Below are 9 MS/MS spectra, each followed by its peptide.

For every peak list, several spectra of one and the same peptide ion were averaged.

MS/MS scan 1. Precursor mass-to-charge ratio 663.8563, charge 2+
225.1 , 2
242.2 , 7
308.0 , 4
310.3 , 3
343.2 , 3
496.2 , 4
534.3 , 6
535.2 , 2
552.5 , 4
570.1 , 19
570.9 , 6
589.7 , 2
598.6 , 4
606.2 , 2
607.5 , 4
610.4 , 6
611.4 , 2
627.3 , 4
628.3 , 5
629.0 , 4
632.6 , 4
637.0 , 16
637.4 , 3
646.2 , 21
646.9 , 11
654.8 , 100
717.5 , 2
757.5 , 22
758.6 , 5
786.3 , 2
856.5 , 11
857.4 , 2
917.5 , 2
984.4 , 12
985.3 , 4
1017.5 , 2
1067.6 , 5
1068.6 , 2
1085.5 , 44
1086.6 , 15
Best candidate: IQTQVFNSVYK
How sure: confident, 99%
PTMs: none | Explained intensity: 75% | Bond coverage: 8 of 10 | Protein match: Pre-mRNA-splicing factor brr2 (brr2, Q9UT24) | Residues: 1368-1378
Peak labels:
y2	310.3
y4	496.2
y5	610.4
y6	757.5
y7	856.5
y8	984.4
y9	1085.5
y10++	607.5
b2	242.2
b3	343.2
b5	570.1
b6	717.5
b9	1017.5
y9-H2O	1067.6
b2-NH3	225.1
b5-H2O	552.5
p-H2O++	654.8
b5 M+1	570.9
y5 M+1	611.4
y6 M+1	758.6
y7 M+1	857.4
y8 M+1	985.3
y9 M+1	1086.6

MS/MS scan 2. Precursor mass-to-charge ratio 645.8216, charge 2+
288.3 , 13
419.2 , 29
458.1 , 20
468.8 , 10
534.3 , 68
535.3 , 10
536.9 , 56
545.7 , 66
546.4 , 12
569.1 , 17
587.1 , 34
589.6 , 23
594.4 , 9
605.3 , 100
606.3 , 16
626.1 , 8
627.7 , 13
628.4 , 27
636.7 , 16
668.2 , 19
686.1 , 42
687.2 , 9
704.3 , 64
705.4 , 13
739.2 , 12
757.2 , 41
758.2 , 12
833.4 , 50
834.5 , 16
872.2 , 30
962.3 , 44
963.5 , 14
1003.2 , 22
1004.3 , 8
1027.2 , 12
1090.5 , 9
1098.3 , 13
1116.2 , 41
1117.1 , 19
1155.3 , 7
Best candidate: LSQEEVADMIR
How sure: confident, 99%
PTMs: none | Explained intensity: 84% | Bond coverage: 10 of 10 | Protein match: Calmodulin (cam1, P05933) | Residues: 118-128
Peak labels:
y2	288.3
y3	419.2
y4	534.3
y5	605.3
y6	704.3
y7	833.4
y8	962.3
y9	1090.5
y9++	545.7
y10++	589.6
b4	458.1
b5	587.1
b6	686.1
b7	757.2
b8	872.2
b9	1003.2
b10	1116.2
b5-H2O	569.1
b6-H2O	668.2
b7-H2O	739.2
b10-H2O	1098.3
p-H2O++	636.7
y4 M+1	535.3
y5 M+1	606.3
b6 M+1	687.2
y6 M+1	705.4
b7 M+1	758.2
y7 M+1	834.5
b9 M+1	1004.3
b10 M+1	1117.1

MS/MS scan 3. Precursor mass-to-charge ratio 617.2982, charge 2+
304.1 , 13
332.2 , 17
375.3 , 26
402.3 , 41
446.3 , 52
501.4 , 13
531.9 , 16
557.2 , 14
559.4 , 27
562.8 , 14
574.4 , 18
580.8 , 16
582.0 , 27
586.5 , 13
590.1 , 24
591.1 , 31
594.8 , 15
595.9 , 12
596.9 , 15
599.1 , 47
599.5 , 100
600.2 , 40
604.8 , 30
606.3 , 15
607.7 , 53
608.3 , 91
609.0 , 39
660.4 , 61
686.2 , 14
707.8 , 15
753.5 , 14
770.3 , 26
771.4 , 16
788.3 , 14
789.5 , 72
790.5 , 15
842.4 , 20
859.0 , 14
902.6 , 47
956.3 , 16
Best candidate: NGC(cam)LETIAAER
How sure: confident, 99%
PTMs: carbamidomethylation on C3 | Explained intensity: 43% | Bond coverage: 7 of 10 | Protein match: Uncharacterized acyltransferase C428.14 (SPBC428.14, O94361) | Residues: 85-95
Peak labels:
y3	375.3
y4	446.3
y5	559.4
y6	660.4
y7	789.5
y8	902.6
y9++	531.9
b3	332.2
b5	574.4
b7	788.3
b5-NH3	557.2
b8-NH3	842.4
a3 or y2	304.1
p-H2O++	608.3
y7 M+1	790.5

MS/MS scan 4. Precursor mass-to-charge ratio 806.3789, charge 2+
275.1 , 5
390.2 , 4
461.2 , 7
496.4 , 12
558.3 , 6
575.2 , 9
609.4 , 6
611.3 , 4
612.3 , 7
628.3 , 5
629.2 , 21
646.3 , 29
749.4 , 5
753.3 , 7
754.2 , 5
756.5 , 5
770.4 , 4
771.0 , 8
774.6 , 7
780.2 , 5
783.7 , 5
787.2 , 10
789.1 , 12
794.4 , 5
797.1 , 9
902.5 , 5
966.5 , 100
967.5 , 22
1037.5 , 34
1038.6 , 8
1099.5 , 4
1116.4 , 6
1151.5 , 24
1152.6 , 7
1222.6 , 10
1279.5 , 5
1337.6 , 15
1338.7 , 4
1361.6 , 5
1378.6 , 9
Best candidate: NC(cam)DANAPLM(ox)IYVSK
How sure: confident, 99%
PTMs: carbamidomethylation on C2 and oxidation on M9 | Explained intensity: 82% | Bond coverage: 11 of 13 | Protein match: Elongation factor 2 (eft201, O14460) | Residues: 371-384
Peak labels:
y4	496.4
y5	609.4
y6	756.5
y8	966.5
y9	1037.5
y10	1151.5
y11	1222.6
y12	1337.6
y13++	749.4
b2	275.1
b3	390.2
b4	461.2
b5	575.2
b6	646.3
b10	1116.4
b11	1279.5
b12	1378.6
b5-NH3	558.3
b6-H2O	628.3
b6-NH3	629.2
b10-NH3	1099.5
b12-NH3	1361.6
p-H2O++	797.1
y8 M+1	967.5
y9 M+1	1038.6
y10 M+1	1152.6
y12 M+1	1338.7

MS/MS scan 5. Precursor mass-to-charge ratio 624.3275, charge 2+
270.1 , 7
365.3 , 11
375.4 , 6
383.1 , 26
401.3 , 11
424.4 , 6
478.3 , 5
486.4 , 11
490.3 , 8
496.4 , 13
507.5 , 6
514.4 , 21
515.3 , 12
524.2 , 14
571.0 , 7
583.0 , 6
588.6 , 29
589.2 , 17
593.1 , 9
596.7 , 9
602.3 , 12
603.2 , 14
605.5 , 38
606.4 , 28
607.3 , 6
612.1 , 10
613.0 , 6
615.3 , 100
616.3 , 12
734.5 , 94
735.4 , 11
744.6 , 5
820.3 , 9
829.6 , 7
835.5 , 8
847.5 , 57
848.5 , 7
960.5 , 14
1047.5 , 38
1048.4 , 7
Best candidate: SLSLIEDDTVR
How sure: confident, 99%
PTMs: none | Explained intensity: 69% | Bond coverage: 7 of 10 | Protein match: Protein sts5 (sts5, O74454) | Residues: 859-869
Peak labels:
y3	375.4
y4	490.3
y5	605.5
y6	734.5
y7	847.5
y7++	424.4
y8	960.5
y9	1047.5
y9++	524.2
b4	401.3
b5	514.4
y7-H2O	829.6
b3-H2O	270.1
b4-H2O	383.1
b5-H2O	496.4
a5	486.4
p-H2O++	615.3
y6 M+1	735.4
y7 M+1	848.5
y9 M+1	1048.4

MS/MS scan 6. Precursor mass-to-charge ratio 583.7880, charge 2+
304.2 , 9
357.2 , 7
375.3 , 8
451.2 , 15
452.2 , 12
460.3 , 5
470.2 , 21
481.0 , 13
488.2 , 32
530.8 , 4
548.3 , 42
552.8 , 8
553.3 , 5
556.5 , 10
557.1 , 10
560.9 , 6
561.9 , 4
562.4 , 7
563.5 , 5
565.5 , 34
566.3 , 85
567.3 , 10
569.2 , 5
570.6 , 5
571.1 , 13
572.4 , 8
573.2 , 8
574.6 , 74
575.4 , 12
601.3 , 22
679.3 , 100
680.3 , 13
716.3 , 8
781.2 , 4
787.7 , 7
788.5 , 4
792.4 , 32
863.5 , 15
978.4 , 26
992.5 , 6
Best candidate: STDALIDFER
How sure: confident, 99%
PTMs: none | Explained intensity: 68% | Bond coverage: 6 of 9 | Protein match: Vacuolar protein sorting-associated protein 33 (vps33, Q9P7V6) | Residues: 157-166
Peak labels:
y3	451.2
y4	566.3
y5	679.3
y6	792.4
y8	978.4
b4	375.3
b5	488.2
b6	601.3
b7	716.3
b9	992.5
b4-H2O	357.2
b5-H2O	470.2
a5	460.3
y2 or b3	304.2
y7 or b8	863.5
p-H2O++	574.6
y4 M+1	567.3
y5 M+1	680.3

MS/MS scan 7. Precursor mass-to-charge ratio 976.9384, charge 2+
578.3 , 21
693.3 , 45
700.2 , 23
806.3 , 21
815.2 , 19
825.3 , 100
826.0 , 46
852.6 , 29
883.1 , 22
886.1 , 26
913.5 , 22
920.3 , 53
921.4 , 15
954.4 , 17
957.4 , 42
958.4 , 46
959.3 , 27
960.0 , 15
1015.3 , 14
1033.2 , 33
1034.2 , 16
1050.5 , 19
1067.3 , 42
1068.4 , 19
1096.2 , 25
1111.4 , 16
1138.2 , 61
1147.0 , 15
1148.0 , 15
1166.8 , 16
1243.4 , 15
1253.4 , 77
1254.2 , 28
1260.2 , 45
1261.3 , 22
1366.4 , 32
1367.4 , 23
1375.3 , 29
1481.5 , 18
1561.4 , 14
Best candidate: STDPADLDAFNIDWMNK
How sure: confident, 99%
PTMs: none | Explained intensity: 68% | Bond coverage: 12 of 16 | Protein match: Putative D-lactate dehydrogenase C713.03, mitochondrial (SPBC713.03, Q9C1X2) | Residues: 76-92
Peak labels:
y4	578.3
y5	693.3
y6	806.3
y7	920.3
y8	1067.3
y9	1138.2
y10	1253.4
y11	1366.4
y12	1481.5
y14++	825.3
y15++	883.1
b7	700.2
b8	815.2
b9	886.1
b10	1033.2
b12	1260.2
b13	1375.3
b14	1561.4
b10-H2O	1015.3
b12-NH3	1243.4
y7 M+1	921.4
b10 M+1	1034.2
y8 M+1	1068.4
b12 M+1	1261.3
y11 M+1	1367.4

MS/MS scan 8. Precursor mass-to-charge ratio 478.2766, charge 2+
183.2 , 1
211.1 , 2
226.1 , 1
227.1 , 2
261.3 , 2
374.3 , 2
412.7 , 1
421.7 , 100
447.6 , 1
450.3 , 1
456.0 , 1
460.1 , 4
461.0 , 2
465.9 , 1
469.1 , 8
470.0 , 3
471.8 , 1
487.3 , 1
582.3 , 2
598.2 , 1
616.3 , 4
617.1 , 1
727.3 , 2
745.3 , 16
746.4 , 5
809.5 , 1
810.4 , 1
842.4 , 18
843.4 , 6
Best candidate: IPEELLNK
How sure: confident, 99%
PTMs: none | Explained intensity: 79% | Bond coverage: 4 of 7 | Protein match: Small ribosomal subunit protein mS29 (rsm23, O59677) | Residues: 141-148
Peak labels:
y3	374.3
y5	616.3
y6	745.3
y7	842.4
y7++	421.7
b2	211.1
y6 M+1	746.4
y7 M+1	843.4

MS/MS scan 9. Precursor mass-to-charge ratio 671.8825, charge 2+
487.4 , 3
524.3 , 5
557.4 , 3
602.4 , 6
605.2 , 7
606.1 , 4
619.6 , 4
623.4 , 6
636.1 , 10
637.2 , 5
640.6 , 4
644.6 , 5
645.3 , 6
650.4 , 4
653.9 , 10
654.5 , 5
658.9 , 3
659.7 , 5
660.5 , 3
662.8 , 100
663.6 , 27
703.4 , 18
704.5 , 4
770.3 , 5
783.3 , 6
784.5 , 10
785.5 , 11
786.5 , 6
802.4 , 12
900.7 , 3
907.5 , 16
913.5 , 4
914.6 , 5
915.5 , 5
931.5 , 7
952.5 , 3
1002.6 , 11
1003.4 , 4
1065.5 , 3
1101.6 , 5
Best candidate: QLVAEVTDLINK
How sure: confident, 99%
PTMs: none | Explained intensity: 60% | Bond coverage: 7 of 11 | Protein match: Uncharacterized acyltransferase C1718.04 (SPBC1718.04, Q9P7P0) | Residues: 539-550
Peak labels:
y4	487.4
y5	602.4
y6	703.4
y7	802.4
y8	931.5
y9	1002.6
y10	1101.6
y7-H2O	784.5
y7-NH3	785.5
y8-H2O	913.5
b5-NH3	524.3
b6-NH3	623.4
b9-NH3	952.5
b10-NH3	1065.5
p-H2O++	662.8
y6 M+1	704.5
y7-NH3 M+1	786.5
y9 M+1	1003.4

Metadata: Biological source: Schizosaccharomyces pombe. Acquired with CID fragmentation. MS2 resolution: low (0.5 m/z tolerance).